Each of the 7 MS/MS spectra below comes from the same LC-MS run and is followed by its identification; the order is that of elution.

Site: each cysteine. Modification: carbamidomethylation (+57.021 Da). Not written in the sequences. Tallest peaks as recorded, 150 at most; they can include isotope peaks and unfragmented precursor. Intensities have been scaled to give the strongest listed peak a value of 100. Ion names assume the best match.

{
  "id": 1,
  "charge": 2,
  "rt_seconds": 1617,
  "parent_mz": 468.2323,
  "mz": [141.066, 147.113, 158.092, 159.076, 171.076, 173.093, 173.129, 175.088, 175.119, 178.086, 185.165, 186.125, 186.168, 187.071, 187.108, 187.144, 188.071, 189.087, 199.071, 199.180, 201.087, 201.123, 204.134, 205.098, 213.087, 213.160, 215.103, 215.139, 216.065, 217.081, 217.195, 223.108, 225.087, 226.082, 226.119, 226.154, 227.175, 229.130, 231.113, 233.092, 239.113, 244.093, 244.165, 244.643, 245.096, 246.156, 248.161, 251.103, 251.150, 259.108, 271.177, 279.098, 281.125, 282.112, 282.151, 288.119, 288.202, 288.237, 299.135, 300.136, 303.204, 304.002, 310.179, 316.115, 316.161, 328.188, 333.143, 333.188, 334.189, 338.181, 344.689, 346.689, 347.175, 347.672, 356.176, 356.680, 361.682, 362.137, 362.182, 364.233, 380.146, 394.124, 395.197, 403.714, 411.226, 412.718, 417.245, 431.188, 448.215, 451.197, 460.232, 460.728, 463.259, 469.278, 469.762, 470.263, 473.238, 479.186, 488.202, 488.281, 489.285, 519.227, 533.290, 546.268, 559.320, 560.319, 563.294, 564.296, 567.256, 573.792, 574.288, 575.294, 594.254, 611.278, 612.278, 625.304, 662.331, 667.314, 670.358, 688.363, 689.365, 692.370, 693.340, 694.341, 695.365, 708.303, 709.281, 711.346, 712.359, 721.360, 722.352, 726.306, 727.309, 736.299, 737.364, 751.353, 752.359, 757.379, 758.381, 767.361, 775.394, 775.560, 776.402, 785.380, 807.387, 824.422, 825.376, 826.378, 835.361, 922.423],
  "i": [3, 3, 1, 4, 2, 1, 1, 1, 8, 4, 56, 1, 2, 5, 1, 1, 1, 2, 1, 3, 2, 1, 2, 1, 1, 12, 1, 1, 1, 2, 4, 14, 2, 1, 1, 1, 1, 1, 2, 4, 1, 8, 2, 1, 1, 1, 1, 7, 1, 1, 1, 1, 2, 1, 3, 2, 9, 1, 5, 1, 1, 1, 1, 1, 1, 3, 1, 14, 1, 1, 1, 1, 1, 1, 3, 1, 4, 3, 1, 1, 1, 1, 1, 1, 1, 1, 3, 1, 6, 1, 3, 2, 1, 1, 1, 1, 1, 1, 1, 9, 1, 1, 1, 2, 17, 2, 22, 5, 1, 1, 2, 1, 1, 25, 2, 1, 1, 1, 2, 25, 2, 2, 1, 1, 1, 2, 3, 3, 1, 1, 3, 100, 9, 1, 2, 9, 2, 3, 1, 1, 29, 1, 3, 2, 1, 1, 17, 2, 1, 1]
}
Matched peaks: {"158.092": "y1-NH3", "159.076": "a2", "175.119": "y1", "187.071": "b2", "226.082": "b3-H2O", "244.093": "b3", "245.096": "b3 13C", "346.689": "y5 2+", "395.197": "y7-NH3 2+", "403.714": "y7 2+", "417.245": "y3", "692.370": "y5"}
Peptide call: EGGQFLER [85%]
PTMs: none; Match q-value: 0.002; Residues the ladder does not order: Q4-F5, L6-E7

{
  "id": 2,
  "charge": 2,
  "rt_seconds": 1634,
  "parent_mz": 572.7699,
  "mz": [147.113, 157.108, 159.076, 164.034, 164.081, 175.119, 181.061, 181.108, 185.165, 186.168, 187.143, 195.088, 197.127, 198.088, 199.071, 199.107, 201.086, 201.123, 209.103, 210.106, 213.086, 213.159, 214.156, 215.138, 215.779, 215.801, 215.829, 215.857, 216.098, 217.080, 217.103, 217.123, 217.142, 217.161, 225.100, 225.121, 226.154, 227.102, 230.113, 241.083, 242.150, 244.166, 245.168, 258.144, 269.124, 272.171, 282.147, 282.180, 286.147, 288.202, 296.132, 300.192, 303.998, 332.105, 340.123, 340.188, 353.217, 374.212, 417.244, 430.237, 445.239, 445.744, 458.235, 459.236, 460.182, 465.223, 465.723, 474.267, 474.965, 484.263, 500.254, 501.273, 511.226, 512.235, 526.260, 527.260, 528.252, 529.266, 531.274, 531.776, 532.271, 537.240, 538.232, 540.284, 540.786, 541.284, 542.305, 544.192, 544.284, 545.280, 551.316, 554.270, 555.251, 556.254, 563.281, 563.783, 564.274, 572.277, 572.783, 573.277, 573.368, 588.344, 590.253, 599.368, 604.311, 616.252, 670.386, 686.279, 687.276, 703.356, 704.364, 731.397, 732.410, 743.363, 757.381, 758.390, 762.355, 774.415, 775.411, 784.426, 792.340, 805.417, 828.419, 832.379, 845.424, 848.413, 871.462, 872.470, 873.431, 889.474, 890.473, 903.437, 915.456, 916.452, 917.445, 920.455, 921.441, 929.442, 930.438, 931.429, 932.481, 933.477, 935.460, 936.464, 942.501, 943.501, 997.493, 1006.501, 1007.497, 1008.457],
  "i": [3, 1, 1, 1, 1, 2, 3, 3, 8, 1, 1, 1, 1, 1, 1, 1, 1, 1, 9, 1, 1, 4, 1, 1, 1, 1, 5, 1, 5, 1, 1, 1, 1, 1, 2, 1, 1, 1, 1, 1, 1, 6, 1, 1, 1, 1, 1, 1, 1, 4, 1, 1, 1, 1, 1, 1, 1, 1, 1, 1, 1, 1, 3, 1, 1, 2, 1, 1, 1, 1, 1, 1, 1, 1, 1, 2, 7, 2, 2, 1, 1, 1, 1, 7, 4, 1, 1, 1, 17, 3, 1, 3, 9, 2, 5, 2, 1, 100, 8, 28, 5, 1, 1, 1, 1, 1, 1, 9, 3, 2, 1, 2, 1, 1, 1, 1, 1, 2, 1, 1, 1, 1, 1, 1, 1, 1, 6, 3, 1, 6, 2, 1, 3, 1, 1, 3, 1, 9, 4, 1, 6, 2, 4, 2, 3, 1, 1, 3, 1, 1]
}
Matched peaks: {"147.113": "y1", "198.088": "b2-H2O", "199.071": "b2-NH3", "216.098": "b2", "217.103": "b2 13C", "226.154": "y2-H2O", "244.166": "y2", "245.168": "y2 13C", "465.223": "y8 2+", "465.723": "y8 2+ 13C", "832.379": "y7", "929.442": "y8", "930.438": "y8 13C"}
Peptide call: SQPELCADPK [90%]
PTMs: only the fixed ones; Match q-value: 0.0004; Residues the ladder does not order: S1-Q2, E4-D8
Apparently also in the isolation window: HASNM(ox)LGELR (2+), giving y1 175.119, b2 209.103, y2 288.202, y3 417.244, y4 474.267, y8 935.460, y9 1006.501

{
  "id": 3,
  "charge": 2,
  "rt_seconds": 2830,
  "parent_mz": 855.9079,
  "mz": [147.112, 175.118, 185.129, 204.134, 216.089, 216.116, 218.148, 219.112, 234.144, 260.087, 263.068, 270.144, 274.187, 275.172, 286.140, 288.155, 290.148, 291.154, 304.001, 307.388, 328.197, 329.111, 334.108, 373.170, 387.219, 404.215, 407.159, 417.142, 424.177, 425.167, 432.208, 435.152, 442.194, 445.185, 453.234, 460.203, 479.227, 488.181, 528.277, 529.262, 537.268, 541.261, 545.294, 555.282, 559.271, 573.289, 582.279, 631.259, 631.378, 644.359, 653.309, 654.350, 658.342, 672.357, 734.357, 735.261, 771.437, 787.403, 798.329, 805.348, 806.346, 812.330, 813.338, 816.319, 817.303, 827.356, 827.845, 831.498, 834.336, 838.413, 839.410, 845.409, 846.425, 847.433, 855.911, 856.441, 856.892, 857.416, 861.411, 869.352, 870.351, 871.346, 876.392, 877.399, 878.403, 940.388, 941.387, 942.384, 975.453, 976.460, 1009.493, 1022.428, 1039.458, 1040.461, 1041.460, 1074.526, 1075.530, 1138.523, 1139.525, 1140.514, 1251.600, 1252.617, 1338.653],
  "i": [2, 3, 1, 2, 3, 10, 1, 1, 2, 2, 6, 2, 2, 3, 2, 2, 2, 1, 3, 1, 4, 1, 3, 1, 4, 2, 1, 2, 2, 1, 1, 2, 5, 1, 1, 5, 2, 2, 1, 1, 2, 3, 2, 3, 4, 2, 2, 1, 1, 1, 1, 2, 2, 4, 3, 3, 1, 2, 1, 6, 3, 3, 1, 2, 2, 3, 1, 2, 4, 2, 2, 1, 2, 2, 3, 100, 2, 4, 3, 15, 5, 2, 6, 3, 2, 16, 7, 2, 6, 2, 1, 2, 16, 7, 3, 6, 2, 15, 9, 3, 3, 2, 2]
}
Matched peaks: {"147.112": "y1", "234.144": "y2", "260.087": "internal-GDS", "270.144": "internal-SSI-H2O", "286.140": "b3", "288.155": "internal-SSI", "334.108": "internal-GM(ox)E", "373.170": "b4", "432.208": "a5", "442.194": "b5-H2O", "460.203": "b5", "479.227": "y4", "545.294": "a6", "555.282": "b6-H2O", "573.289": "b6", "644.359": "a7", "654.350": "b7-H2O", "672.357": "b7", "771.437": "b8", "805.348": "y8-CH4SO", "806.346": "y8-CH4SO 13C", "812.330": "y7", "813.338": "y7 13C", "855.911": "parent 2+", "869.352": "y8", "870.351": "y8 13C", "876.392": "y9-CH4SO", "877.399": "y9-CH4SO 13C", "878.403": "y9-CH4SO 13C2", "940.388": "y9", "941.387": "y9 13C", "942.384": "y9 13C2", "975.453": "y10-CH4SO", "976.460": "y10-CH4SO 13C", "1022.428": "y10-NH3", "1039.458": "y10", "1040.461": "y10 13C", "1041.460": "y10 13C2", "1074.526": "y11-CH4SO", "1075.530": "y11-CH4SO 13C", "1138.523": "y11", "1139.525": "y11 13C", "1251.600": "y12", "1338.653": "y13"}
Peptide call: IGDSSIVVAGGM(ox)ENMSK [95%]
PTMs: oxidation on M12; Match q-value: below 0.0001; Residues the ladder does not order: I1-D3, G11-E13, N14-M15

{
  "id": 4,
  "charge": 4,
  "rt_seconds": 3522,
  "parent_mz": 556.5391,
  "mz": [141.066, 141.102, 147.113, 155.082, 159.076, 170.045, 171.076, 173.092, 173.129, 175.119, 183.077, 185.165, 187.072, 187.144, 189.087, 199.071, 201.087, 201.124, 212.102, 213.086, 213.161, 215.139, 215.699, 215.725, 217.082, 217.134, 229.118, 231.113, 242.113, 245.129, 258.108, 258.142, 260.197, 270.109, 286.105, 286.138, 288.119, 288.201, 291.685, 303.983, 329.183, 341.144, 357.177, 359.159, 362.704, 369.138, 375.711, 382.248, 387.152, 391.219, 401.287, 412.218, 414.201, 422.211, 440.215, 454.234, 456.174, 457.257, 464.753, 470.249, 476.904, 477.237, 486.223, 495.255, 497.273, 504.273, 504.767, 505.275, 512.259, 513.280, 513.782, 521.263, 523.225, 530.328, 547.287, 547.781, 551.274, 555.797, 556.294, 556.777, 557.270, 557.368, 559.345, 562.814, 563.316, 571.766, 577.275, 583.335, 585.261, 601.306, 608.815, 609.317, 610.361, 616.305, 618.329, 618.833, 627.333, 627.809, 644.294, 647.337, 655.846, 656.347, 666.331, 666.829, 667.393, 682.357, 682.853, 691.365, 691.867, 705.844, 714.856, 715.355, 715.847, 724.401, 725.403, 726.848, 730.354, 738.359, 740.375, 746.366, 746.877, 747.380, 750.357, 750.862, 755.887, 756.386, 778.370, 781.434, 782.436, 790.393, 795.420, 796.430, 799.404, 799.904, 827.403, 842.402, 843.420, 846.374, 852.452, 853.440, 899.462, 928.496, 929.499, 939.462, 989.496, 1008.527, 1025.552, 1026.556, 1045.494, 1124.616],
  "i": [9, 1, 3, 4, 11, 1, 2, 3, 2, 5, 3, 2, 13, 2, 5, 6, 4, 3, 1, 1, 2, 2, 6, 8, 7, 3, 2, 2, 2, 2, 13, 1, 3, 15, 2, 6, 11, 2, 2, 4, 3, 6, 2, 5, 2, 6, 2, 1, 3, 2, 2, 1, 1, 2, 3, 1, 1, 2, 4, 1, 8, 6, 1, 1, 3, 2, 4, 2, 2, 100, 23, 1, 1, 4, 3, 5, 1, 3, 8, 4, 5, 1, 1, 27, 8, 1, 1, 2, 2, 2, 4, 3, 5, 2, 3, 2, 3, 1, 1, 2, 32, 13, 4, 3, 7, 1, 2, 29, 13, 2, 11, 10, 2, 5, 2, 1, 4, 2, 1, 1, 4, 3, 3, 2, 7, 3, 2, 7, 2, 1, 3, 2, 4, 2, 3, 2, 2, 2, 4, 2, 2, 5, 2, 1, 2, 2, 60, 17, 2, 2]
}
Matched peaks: {"147.113": "y1", "155.082": "b2", "260.197": "y2", "362.704": "b7 2+", "382.248": "b4", "495.255": "y8 2+", "497.273": "b5", "583.335": "y4", "608.815": "y11 2+", "609.317": "y11 2+ 13C", "610.361": "b6", "666.331": "y12 2+", "666.829": "y12 2+ 13C", "705.844": "y13-H2O 2+", "724.401": "b7", "725.403": "b7 13C", "795.420": "y6", "796.430": "y6 13C", "989.496": "y8"}
Peptide call: GPKVDINAPDAGVHGPDWHLK [90%]
PTMs: none; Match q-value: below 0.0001; Residues the ladder does not order: G1-P2, K3-V4, A8-P9, A11-V13, H14-G15, P16-D17, W18-H19

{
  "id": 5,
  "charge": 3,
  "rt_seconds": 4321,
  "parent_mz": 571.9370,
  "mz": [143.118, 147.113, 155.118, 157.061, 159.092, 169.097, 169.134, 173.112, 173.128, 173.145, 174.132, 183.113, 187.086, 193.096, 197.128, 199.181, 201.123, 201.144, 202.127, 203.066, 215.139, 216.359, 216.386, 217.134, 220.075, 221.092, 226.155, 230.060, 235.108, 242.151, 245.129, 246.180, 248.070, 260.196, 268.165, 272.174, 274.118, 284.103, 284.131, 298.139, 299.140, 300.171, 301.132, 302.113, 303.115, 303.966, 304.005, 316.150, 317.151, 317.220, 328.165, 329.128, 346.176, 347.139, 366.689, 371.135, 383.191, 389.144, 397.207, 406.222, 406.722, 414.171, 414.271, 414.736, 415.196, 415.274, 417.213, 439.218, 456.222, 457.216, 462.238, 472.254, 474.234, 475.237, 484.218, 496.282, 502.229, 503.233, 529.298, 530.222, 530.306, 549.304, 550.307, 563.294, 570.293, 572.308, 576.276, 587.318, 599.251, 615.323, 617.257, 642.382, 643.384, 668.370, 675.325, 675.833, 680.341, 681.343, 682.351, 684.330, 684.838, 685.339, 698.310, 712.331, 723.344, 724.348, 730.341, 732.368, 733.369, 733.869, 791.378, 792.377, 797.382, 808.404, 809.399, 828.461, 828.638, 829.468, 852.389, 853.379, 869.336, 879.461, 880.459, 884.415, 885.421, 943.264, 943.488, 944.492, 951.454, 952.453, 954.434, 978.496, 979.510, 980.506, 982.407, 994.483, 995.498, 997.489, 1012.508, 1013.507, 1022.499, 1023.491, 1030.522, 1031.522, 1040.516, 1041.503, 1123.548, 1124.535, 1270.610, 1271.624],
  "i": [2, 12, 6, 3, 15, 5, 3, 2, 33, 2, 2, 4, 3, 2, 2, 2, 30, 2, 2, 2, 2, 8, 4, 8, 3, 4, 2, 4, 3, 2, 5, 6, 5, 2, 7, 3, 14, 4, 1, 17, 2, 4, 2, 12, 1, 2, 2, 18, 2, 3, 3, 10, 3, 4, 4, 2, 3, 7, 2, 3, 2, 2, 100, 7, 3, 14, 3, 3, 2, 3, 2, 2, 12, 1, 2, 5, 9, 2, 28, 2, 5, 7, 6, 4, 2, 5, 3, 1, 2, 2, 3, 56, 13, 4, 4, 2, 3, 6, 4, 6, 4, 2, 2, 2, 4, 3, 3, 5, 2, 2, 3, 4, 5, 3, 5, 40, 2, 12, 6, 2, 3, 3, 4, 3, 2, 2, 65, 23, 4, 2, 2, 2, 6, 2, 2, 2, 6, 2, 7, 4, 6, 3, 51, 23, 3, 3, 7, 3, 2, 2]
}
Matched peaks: {"147.113": "y1", "220.075": "a2", "230.060": "b2-H2O", "248.070": "b2", "329.128": "b3-H2O", "347.139": "b3", "439.218": "y3", "576.276": "y4", "675.325": "y11-H2O 2+", "684.330": "y11 2+", "684.838": "y11 2+ 13C", "685.339": "y11 2+ 13C2", "723.344": "y5", "724.348": "y5 13C", "852.389": "y6", "951.454": "y7", "952.453": "y7 13C", "1022.499": "y8", "1123.548": "y9", "1270.610": "y10", "1271.624": "y10 13C"}
Peptide call: CSVPFTAVEFHYEK [90%]
PTMs: only the fixed ones; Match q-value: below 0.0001; Residues the ladder does not order: C1-S2, Y12-E13

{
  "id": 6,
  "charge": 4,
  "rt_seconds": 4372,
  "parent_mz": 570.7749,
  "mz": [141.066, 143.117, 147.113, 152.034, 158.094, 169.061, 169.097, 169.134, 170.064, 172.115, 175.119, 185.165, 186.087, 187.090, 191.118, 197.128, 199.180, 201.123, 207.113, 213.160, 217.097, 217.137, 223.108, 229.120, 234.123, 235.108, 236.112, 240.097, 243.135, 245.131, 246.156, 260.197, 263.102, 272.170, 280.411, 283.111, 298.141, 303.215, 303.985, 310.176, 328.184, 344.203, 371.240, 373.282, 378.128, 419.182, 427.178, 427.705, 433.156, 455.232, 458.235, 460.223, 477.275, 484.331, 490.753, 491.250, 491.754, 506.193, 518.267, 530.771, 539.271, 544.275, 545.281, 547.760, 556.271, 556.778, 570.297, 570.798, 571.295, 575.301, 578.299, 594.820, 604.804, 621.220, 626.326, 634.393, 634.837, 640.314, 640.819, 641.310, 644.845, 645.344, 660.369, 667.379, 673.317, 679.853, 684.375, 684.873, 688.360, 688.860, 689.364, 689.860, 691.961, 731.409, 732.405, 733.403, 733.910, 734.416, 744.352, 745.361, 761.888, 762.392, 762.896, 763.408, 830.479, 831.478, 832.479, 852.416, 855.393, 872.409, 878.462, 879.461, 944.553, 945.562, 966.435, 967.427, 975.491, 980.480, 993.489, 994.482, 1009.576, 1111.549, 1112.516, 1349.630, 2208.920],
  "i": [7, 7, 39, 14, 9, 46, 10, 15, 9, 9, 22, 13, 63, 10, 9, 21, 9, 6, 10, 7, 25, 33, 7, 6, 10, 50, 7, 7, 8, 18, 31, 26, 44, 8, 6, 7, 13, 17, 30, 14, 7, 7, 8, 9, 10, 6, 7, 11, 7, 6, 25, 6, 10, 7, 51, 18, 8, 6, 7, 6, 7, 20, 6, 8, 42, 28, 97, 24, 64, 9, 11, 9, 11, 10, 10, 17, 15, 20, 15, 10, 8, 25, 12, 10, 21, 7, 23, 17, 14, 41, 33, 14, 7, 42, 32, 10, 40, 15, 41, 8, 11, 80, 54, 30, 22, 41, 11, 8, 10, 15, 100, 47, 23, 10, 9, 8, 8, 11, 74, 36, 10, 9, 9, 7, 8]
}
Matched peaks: {"147.113": "y1", "272.170": "a3", "310.176": "y2", "427.705": "y7-H2O 2+", "455.232": "b8 2+", "490.753": "b9 2+", "544.275": "y4", "545.281": "y4 13C", "547.760": "b10-NH3 2+", "556.271": "b10 2+", "556.778": "b10 2+ 13C", "604.804": "b11 2+", "640.314": "b12 2+", "640.819": "b12 2+ 13C", "641.310": "b6-H2O", "673.317": "y5", "744.352": "y6", "745.361": "y6 13C", "855.393": "y7-NH3", "872.409": "y7", "980.480": "b9", "1111.549": "b10"}
Peptide call: GNKPDFHLAMPAEQAESFYK [99%]
PTMs: none; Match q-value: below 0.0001; Residues the ladder does not order: G1-L8, S17-F18
Apparently also in the isolation window: FDDENFILK (2+), giving y2 260.197, b2 263.102, y3 373.282, b3 378.128, y5 634.393, y7 878.462, y8 993.489

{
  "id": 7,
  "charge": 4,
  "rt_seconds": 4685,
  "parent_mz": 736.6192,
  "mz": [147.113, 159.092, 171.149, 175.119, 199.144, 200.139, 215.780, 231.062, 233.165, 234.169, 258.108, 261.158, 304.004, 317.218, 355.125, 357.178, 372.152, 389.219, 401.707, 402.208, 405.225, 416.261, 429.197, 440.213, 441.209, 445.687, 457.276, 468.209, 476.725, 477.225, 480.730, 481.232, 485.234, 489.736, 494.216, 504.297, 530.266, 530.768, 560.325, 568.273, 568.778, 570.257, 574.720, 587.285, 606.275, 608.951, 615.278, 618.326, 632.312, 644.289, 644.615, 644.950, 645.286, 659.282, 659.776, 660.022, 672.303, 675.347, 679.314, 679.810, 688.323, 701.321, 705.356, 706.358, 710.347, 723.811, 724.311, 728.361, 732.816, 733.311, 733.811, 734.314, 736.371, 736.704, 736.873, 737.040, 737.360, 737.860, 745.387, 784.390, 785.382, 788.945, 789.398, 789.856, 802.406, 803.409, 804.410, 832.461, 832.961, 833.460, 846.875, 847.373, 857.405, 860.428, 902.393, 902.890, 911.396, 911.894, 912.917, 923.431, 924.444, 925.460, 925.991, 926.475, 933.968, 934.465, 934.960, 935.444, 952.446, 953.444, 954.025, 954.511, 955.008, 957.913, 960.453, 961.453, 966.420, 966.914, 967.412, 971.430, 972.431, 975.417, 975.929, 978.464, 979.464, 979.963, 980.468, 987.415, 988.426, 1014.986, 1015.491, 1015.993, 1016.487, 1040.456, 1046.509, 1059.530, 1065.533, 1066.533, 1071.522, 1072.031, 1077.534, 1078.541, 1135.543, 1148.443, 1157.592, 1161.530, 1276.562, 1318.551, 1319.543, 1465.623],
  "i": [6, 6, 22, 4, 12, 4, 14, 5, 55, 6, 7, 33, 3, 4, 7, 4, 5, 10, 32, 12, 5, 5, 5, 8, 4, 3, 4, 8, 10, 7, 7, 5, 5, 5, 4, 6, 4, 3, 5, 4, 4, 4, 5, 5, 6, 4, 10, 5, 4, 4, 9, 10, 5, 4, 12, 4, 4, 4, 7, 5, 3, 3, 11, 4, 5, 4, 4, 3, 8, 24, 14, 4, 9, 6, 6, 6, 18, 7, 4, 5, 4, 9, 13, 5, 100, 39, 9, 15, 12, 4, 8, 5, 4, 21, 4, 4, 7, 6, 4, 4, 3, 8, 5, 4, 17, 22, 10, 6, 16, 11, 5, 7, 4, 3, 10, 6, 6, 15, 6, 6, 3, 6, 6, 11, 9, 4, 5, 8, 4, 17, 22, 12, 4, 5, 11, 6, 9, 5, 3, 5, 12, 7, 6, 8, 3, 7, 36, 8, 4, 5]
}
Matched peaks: {"159.092": "W immonium", "175.119": "y1", "357.178": "internal-DQI", "401.707": "y7 2+", "402.208": "y7 2+ 13C", "405.225": "b4", "416.261": "y3", "480.730": "b10-H2O 2+", "481.232": "b10-H2O 2+ 13C", "489.736": "b10 2+", "504.297": "b5", "530.266": "b11-H2O 2+", "530.768": "b11-H2O 2+ 13C", "618.326": "y5", "688.323": "y6-NH3", "705.356": "y6", "706.358": "y6 13C", "710.347": "y14-NH3 2+", "784.390": "y7-H2O", "785.382": "y7-NH3", "802.406": "y7", "803.409": "y7 13C", "804.410": "y7 13C2", "925.460": "y17-NH3 2+", "933.968": "y17 2+", "934.465": "y17 2+ 13C", "934.960": "y17 2+ 13C2", "960.453": "b10-H2O", "961.453": "b10-H2O 13C", "978.464": "b10", "979.464": "b10 13C", "980.468": "b10 13C2", "1014.986": "b20 2+", "1015.491": "b20 2+ 13C", "1015.993": "b20 2+ 13C2", "1016.487": "b20 2+ 13C3", "1059.530": "b11-H2O", "1071.522": "b21 2+", "1072.031": "b21 2+ 13C", "1077.534": "b11", "1078.541": "b11 13C", "1157.592": "y11"}
Peptide call: GPHLVQSDGSVPFWAHAGNAIPSSDQIR [90%]
PTMs: none; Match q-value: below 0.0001; Residues the ladder does not order: G1-L4, Q6-S10, P12-A17, G18-A20, S24-D25, Q26-I27

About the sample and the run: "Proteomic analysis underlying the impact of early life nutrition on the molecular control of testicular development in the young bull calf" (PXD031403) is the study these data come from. organism=Bos taurus. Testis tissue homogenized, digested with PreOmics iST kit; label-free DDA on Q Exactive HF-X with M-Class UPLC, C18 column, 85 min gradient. Sample details: material: testes parenchyma. Cleaved with trypsin. Fragmentation | HCD.